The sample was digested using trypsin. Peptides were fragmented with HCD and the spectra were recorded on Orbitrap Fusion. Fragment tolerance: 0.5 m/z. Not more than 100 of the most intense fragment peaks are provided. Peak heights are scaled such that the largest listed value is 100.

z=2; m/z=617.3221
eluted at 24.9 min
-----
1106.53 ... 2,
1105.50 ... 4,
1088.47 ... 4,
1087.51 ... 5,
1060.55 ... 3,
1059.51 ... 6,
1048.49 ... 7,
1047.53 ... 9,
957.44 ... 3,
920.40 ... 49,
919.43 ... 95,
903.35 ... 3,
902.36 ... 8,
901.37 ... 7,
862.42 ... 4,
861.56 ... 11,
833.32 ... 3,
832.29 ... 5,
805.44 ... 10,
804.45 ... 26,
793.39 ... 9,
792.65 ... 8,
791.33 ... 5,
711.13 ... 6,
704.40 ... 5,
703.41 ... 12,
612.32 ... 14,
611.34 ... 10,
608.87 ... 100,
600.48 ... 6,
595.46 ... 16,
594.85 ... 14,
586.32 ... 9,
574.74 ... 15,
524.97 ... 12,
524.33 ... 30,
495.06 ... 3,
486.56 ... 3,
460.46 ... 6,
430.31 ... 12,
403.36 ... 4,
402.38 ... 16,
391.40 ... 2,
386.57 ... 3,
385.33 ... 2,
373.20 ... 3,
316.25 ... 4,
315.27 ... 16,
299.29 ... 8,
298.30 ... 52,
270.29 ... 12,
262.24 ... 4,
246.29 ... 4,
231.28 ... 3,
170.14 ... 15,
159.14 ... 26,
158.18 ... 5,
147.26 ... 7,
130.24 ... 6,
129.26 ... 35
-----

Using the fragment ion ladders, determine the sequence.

The precursor m/z of 617.3221 at charge 2+ translates to a neutral mass of 1232.630 Da.

y series, C-terminal end first, starting from the mass of water plus a proton (19.018):
y1 147.26: +128.24 = K/Q
y2 246.29: +99.03 = V
y3 402.38: +156.09 = R
y5 703.41: +301.03 = a gap that could be D + W
y6 804.45: +101.04 = T
y7 919.43: +114.98 = D
y8 1047.53: +128.10 = K/Q
How far from the last y ion to MH+? 186.11 = W

b ions in order from the N-terminus, measured from a proton (1.007):
b2 315.27: +314.26 = a gap that could be K/Q + W
b3 430.31: +115.04 = D
b? 832.29: +401.98 = a gap of unknown composition
b? 1087.51: +255.22 = a gap that could be R + V
Interval from the last b ion to the full peptide (MH+ less H2O): 128.12 = K/Q

Together the steps give W(K/Q)DT{301.03}RV(K/Q), with each open stretch written as its mass.

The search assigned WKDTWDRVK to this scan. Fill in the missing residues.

301.03: WD, 301.106 by calculation
Whole peptide: calculated 1232.630 Da, measured 1232.630.

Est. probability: 0.99
Peak annotations:
m/z 919.43: y7
m/z 298.30: b2-NH3
m/z 920.40: y7 M+1
m/z 129.26: y1-H2O
m/z 524.33: y8++
m/z 804.45: y6
m/z 402.38: y3
m/z 315.27: b2
m/z 430.31: b3
m/z 703.41: y5
m/z 805.44: y6 M+1
m/z 1047.53: y8
m/z 902.36: y7-NH3
m/z 901.37: y7-H2O
m/z 147.26: y1
m/z 1048.49: y8 M+1
m/z 1059.51: a8
m/z 460.46: y7++
m/z 1087.51: b8
m/z 832.29: b6
m/z 704.40: y5 M+1
m/z 246.29: y2
m/z 1088.47: b8 M+1
m/z 403.36: y3 M+1
m/z 903.35: y7-NH3 M+1
m/z 833.32: b6 M+1
m/z 385.33: y3-NH3